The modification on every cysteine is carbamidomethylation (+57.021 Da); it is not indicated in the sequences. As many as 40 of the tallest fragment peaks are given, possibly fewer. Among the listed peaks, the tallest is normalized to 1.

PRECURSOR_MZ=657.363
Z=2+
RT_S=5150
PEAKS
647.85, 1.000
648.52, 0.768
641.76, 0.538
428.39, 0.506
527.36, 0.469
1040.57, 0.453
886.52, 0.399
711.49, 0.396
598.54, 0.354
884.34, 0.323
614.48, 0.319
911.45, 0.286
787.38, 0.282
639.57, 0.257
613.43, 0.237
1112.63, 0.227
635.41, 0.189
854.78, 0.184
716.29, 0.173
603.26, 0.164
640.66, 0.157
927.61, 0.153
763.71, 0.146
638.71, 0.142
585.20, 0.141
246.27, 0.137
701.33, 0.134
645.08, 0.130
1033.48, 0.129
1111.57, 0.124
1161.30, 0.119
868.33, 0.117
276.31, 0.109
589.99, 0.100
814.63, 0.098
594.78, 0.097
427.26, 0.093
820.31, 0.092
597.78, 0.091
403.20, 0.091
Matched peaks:
246.27 → a2
403.20 → b3
428.39 → y3
527.36 → y4
585.20 → b5-H2O
598.54 → y5
603.26 → b5
648.52 → prec-H2O^2
711.49 → y6
716.29 → b6
787.38 → b7
886.52 → b8
911.45 → y8
1033.48 → b9
1040.57 → y9
Peptide: CIESLIAVFQK(+6.02) 99%
Elemental formula: C53[13C]6H98N14O17S | Monoisotopic mass: 1312.7156 Da | Explained intensity: 48% | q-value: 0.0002 | Protein match: Protein S100-A11 (S100a11, P50543) | Location: 8-18 | Taxon: Mus musculus | Precursor neutral mass: 1312.711 Da | Order not shown by the fragments: C1-I2, S4-L5, Q10-K11

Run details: Source organism: Mus musculus. The sample: strain: TtT/GF; material: cultured cells; silac mix: vehicle (light) and TGFβ (heavy); fraction: fraction 8. The protease used was trypsin. Tandem mass spectra were obtained on LTQ Orbitrap. Fragment tolerance: 0.5 m/z.